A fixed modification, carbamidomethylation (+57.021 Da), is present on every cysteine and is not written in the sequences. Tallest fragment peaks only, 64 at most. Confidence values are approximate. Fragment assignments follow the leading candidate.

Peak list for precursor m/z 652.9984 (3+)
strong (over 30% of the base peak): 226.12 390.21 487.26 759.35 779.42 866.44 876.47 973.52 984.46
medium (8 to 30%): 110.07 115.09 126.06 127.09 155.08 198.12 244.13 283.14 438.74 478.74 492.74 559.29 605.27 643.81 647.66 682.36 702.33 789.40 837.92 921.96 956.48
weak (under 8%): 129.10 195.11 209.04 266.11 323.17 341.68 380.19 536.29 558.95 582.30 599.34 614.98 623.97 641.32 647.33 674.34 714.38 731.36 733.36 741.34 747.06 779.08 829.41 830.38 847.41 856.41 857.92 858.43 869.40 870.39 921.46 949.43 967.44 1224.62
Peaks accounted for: imm. H = 110.07, int(GP-28) = 127.09, int(GP) = 155.08, int(PP) = 195.11, a2 = 198.12, b2 = 226.12, y2 = 244.13, b3-17 = 266.11, b3 = 283.14, int(PPQ) = 323.17, y6^2 = 341.68, b4 = 380.19, y7^2 = 390.21, y8^2 = 438.74, y9^2 = 487.26, b10^2 = 492.74, int(PPQGR) = 536.29, y16^3 = 558.95, y16^3 iso1 = 559.29, y6 = 682.36, b7 = 733.36, y7 = 779.42, y15^2 = 789.40, y16-17^2 = 829.41, b9-17 = 830.38, y16^2 = 837.92, b9 = 847.41, y17-17^2 = 857.92, y17-17^2 iso1 = 858.43, y17^2 = 866.44, y8 = 876.47, y18-17^2 = 921.96, b10-17 = 967.44, y9 = 973.52, b10 = 984.46, y12 = 1224.62
Match: PQGPPQQGGHPPPPQGRPQ
Chance of being right: 99%
Modified residues: none
Calculated mass: 1955.9714 Da
Error: +1.0 ppm
From protein: Salivary acidic proline-rich phosphoprotein 1/2 (PRH1, P02810)
Position in protein: 91-109

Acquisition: The origin of the sample is Homo sapiens. Fragment ions were generated by HCD.